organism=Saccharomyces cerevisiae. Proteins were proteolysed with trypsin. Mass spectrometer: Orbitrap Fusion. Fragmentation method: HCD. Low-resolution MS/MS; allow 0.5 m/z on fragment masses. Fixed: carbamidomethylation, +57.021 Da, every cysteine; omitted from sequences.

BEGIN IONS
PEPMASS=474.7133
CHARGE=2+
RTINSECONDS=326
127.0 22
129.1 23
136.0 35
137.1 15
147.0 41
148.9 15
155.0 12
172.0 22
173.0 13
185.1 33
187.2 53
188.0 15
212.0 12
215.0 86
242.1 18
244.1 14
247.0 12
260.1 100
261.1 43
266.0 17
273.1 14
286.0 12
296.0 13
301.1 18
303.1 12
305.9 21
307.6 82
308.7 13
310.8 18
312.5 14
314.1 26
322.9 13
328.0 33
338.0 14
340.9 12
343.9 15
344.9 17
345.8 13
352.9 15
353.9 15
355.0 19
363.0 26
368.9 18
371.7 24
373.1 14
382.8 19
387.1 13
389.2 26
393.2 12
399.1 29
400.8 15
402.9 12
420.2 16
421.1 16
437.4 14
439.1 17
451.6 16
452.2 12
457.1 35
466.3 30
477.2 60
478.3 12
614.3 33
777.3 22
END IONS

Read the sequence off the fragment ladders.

The neutral mass of the precursor (m/z 474.7133, 2+) is 947.412 Da.

y ladder (C-terminus first), start = water + proton (19.018):
y? 185.1: +166.1 = residues not identified by this step
y? 314.1: +129.0 = E
y? 477.2: +163.1 = Y
y? 614.3: +137.1 = H
y? 777.3: +163.0 = Y
Last y ion to MH+: 171.1 = a gap (could be G + N, in either order)

These steps get as far as [171.1]YHYE[166.1], leaving the gaps open.

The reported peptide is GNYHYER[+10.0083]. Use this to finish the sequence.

GN weighs 171.064, for the gap of 171.1.
R[+10.0083] weighs 166.109, for the gap of 166.1.
Peptide mass: 947.412 Da (calculated).

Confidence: 98%
Fragment ions: {"136.0": "imm Y", "155.0": "b2-NH3", "172.0": "b2", "185.1": "y1", "307.6": "y4^2+", "314.1": "y2", "389.2": "y5^2+", "477.2": "y3", "478.3": "y3 isotope", "614.3": "y4", "777.3": "y5"}